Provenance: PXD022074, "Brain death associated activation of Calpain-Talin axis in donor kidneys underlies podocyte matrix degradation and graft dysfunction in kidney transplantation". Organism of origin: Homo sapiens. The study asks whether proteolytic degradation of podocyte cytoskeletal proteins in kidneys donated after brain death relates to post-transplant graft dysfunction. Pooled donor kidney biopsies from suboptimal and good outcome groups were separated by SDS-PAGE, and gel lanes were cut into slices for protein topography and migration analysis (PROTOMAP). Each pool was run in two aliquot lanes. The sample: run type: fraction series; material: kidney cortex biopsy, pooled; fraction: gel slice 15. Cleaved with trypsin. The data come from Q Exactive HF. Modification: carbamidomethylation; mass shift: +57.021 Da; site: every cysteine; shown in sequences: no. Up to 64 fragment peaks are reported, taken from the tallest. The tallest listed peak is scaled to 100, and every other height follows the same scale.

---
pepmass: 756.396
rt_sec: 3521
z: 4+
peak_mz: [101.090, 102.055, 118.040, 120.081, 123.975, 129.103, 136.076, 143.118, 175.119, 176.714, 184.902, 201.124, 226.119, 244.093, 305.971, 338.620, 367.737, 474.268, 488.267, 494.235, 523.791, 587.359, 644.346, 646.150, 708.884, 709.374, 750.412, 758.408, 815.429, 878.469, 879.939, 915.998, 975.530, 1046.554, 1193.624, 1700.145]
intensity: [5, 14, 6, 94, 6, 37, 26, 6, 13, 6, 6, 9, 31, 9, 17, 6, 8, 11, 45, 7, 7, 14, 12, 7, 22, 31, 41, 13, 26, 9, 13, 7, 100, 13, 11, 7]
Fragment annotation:
y1 175.119
y4 474.268
y5 587.359
y6 750.412
y7 878.469
y8 975.530
y8^2 488.267
y9 1046.554
y9^2 523.791
y10 1193.624
b12^2 644.346
b13^2 708.884
b14^2 758.408
b15^2 815.429
b16^2 879.939
b3-H2O^2 120.081
internal LS 201.124
internal PQ 226.119
internal NE 244.093
Imm-E 102.055
Imm-Y 136.076
Sequence: KAGLSLKDM[Oxidation]DLVEVNEAFAPQYLAVER
ID confidence: confident, 99%
PTMs: oxidation on M9 | Cleavages seen: 13 of 26 | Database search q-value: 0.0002 | Taxon: Homo sapiens | Stretches of unproven order: K1-V12, A24-E26